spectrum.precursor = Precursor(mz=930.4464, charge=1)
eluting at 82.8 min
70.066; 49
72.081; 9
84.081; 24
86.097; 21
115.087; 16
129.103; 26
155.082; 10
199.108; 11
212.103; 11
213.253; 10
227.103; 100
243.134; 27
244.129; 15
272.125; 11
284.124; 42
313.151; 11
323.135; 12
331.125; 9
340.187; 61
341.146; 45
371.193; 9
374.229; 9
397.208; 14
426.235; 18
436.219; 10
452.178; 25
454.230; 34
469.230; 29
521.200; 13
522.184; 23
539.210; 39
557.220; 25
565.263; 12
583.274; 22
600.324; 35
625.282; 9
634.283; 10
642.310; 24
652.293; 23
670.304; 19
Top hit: SEGGPELEL (90%)
PTMs: none | Monoisotopic mass: 929.4342 Da | Intensity explained: 52% | Bonds covered: 3 of 8 | Protein: Transcription factor 20 (TCF20, Q9UGU0) | Protein positions: 1832-1840 | Taxon: Homo sapiens | Neutral mass: 929.439 Da
Marked peaks: Imm-P at 70.07, Imm-L/I at 86.10, internal GGP at 212.10, y2-H2O at 243.13, internal GPE at 284.12, b4 at 331.13, internal PEL at 340.19, internal EGGP at 341.15, y3 at 374.23, internal GPEL at 397.21, internal PELE at 469.23, b6-H2O at 539.21, b6 at 557.22, y5 at 600.32, a7 at 642.31, b7-H2O at 652.29, b7 at 670.30

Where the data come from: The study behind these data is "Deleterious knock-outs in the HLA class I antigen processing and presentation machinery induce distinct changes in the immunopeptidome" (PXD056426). Taxon: Homo sapiens. The study examines how knocking out single genes of the HLA class I antigen processing and presentation machinery (B2M, TAP1, TAP2, TAPBP, IRF2, PDIA3, ERAP1, GANAB, SPPL3, CANX, CALR) in isogenic HAP1 cells changes the presented immunopeptidome compared with wild type cells. Three biological replicates per clone were immunoprecipitated for HLA-I peptides and measured by DDA and DIA, alongside shotgun proteomics. Recorded for this sample: strain: HAP1; material: cultured cells; extract: HLA class I immunopeptides (W6/32 immunoprecipitation). Digestion protocol: none (no protease). These are HCD spectra acquired on Q Exactive HF.